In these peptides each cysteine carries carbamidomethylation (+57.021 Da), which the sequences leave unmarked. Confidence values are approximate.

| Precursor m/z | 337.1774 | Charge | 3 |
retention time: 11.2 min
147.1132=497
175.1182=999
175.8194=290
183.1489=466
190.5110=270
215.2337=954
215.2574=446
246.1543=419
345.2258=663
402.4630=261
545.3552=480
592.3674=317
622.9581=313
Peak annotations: 175.12 (y1+ +R), 246.15 (y2+ +A), 345.23 (y3+ +V)
Candidate sequences:
#1 NQHGEVVAR	probable, 90%
Molecular formula: C41H68N16O14 | Precursor mass error: +0.3 ppm | Bond coverage: 3 of 8

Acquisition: Sample species: Mycobacterium tuberculosis. Conditions of this sample: material: cells; medium: Middlebrook 7H9 with OADC; extract: whole-cell lysate, in-gel trypsin digest. Digestion was done with trypsin. Mass spectrometer used: Q Exactive.